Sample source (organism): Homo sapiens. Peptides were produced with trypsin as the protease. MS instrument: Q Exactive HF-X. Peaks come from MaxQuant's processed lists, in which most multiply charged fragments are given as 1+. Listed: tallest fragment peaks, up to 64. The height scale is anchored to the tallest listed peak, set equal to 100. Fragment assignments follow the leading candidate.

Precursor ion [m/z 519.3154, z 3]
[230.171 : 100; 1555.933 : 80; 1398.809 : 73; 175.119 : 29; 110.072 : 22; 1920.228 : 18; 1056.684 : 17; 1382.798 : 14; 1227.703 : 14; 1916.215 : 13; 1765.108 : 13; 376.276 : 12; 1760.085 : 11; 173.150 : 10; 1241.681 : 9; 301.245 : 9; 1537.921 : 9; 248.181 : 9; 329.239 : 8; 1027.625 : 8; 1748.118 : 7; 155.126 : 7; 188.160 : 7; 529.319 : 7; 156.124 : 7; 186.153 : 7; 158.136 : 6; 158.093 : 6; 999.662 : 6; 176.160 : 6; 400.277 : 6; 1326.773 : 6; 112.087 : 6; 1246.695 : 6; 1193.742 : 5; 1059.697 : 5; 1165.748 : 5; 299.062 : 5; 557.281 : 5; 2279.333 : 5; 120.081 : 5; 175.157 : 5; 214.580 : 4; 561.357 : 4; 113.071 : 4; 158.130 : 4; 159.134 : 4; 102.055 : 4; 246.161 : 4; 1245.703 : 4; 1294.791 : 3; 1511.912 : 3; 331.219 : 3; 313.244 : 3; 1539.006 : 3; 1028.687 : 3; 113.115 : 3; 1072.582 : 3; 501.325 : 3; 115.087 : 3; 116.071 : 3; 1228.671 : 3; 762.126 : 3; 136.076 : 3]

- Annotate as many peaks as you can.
    175.119 y1 +R
  557.281 y5
  1027.625 y7 +LK[TMT6plex]
  1227.703 y9 +AE
  329.239 b1 +[TMT6plex]-V
  400.277 b2 +A
  529.319 b3 +E
  999.662 b5 +LK[TMT6plex]
  1056.684 b6 +G
  1193.742 b7 +H
  1294.791 b8 +T
  158.093 y1-NH3
  301.245 a1
  501.325 a3
  1028.687 a6
  1165.748 a7
  1555.933 precursor
  102.055 immonium E
  110.072 immonium H
  112.087 immonium R-NH3
  230.171 cleaved tag

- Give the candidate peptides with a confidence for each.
  [TMT6plex]-VAELK[TMT6plex]GHTSR
Estimated probability: 99%
Not ruled out: none

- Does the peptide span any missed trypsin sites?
  1: after K5.

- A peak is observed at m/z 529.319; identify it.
  mz=529.319; ion=b3; description=the first 3 residues (VAE), charge 1+